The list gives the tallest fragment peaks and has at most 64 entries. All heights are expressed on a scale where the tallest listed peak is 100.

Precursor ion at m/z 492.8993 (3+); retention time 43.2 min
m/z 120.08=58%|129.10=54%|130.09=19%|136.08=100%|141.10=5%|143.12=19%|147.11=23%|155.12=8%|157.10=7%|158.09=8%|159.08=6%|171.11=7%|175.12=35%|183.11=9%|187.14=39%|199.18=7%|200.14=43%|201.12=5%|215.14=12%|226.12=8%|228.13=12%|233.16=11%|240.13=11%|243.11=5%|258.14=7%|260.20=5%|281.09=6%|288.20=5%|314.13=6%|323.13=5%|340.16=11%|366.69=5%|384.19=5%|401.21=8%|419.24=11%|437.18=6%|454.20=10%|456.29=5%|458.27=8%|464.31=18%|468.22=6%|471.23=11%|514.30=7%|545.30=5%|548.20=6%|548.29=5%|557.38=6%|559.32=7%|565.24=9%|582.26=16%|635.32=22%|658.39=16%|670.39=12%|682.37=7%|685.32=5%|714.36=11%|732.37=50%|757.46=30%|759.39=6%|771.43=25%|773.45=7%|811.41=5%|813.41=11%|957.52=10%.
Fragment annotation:
136.08	imm Y
158.09	y1-NH3
175.12	y1
314.13	internal PSE
323.13	b3-NH3
340.16	b3
366.69	y6^2+
419.24	y3
437.18	b4-NH3
454.20	b4
468.22	internal PQNQ
548.29	y4
565.24	b5-NH3
582.26	b5
635.32	y5
714.36	y6-H2O
732.37	y6
Interpretation: NPQNQYPSELMR, probability 99%
Precursor mass error: -4.5 ppm
Explained intensity: 34%
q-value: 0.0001
Source protein: DNA replication licensing factor MCM7 (Mcm7, Q61881)
Location: 121-132
Species: Mus musculus
Neutral mass: 1475.676 Da
Stretches of unproven order: N1-Q3, L10-M11

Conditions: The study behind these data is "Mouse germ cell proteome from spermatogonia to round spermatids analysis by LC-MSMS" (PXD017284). Source species: Mus musculus. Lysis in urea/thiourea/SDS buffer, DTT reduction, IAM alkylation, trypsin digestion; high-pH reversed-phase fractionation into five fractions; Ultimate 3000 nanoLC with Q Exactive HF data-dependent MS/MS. Sample conditions: material: male germ cells; fraction: fraction 2. Protease: trypsin. MS instrument: Q Exactive HF | fragmentation: HCD.